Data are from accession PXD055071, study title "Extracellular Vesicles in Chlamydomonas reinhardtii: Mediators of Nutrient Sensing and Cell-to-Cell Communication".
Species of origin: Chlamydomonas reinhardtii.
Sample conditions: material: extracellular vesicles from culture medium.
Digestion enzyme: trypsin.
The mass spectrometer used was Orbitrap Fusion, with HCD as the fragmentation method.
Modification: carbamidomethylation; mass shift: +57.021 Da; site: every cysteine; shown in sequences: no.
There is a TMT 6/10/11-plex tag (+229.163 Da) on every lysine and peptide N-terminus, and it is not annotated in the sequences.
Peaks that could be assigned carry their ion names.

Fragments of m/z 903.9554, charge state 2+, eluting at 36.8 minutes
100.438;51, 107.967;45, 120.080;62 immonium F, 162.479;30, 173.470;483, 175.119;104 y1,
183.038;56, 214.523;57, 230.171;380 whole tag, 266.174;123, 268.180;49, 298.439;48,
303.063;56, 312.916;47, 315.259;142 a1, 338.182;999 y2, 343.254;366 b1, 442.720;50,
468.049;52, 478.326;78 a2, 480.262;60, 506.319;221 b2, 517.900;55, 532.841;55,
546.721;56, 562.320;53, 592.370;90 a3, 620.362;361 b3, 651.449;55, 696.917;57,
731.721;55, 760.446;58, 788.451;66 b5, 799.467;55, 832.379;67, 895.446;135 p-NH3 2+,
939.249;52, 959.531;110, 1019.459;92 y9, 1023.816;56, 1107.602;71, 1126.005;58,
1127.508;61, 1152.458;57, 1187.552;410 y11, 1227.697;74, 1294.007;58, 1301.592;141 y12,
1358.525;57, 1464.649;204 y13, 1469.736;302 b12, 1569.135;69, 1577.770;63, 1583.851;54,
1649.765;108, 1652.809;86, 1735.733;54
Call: LYNPAGGGFFTDYR (confidence 99%)
Molecular formula: C82[13C]4H120N19[15N]O23
Theoretical neutral mass: 1805.8940 Da
Precursor error: +1.3 ppm
Bond coverage: 6 of 13
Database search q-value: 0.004
Neutral mass: 1805.896 Da
Order not fixed by the main ion series: P4-A5, G6-D12